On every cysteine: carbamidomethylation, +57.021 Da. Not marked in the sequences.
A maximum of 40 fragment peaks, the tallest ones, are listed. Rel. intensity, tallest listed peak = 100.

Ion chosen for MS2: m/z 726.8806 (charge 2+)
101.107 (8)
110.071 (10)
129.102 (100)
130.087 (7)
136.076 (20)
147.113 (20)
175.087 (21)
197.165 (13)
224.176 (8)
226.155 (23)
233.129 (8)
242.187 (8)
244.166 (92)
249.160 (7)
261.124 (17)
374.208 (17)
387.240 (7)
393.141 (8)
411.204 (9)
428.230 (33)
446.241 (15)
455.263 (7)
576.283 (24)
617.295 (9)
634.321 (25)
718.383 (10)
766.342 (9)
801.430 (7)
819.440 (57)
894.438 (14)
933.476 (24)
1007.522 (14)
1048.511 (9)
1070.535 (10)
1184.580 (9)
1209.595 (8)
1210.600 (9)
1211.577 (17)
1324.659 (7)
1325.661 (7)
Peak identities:
147.11: y1
244.17: y2
446.24: y3
819.44: y6
1048.51: y8
1211.58: y9
1324.66: y10
242.19: b2
634.32: b5
894.44: b7
1007.52: b8
1209.60: b9
129.10: y1-H2O
130.09: y1-NH3
226.16: y2-H2O
428.23: y3-H2O
224.18: b2-H2O
387.24: b3-H2O
617.30: b5-NH3
101.11: a1
233.13: internal PY-CO
261.12: internal PY
374.21: internal PYL
393.14: internal YND
576.28: internal PYLW[Oxidation]
136.08: Y immonium
1210.60: b9 13C
1325.66: y10 13C
Candidate: KLYNDPYLW[Oxidation]PK
Match probability: 0.99
Lower-ranked matches: none
Modifications: oxidation on W9; Formula: C71H101N15O18; Calculated monoisotopic mass: 1451.7449 Da; Cleavages seen: 8 of 10; Order not fixed by the main ion series: N4-D5, P6-Y7

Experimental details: organism=Borreliella burgdorferi.